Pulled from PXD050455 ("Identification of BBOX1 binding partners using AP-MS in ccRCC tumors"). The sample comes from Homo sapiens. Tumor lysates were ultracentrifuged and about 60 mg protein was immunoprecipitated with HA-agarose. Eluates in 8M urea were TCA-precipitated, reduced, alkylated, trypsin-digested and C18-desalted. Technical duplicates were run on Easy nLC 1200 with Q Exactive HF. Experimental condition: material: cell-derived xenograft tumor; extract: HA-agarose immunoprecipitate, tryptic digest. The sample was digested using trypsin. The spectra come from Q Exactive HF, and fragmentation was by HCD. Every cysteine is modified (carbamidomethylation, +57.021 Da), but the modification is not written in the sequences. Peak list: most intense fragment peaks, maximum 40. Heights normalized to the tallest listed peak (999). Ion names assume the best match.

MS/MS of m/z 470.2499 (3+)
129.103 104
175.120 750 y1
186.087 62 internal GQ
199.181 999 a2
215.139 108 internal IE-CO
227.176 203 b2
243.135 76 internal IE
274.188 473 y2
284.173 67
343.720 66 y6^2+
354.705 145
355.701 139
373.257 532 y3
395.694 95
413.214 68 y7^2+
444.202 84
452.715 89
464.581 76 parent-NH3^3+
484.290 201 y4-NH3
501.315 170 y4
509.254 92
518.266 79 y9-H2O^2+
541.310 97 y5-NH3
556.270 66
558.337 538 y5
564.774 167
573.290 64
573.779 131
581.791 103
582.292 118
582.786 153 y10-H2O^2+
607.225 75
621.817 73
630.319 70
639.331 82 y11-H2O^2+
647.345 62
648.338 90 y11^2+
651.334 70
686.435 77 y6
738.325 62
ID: IIELDDKGQVVR with an aluminium ion in place of three protons (+23.958 Da); the site is not settled
Assignment confidence: 90%
Next best: none close
Source protein: Gamma-butyrobetaine dioxygenase (BBOX1, O75936) | Species: Homo sapiens | Neutral mass: 1407.728 Da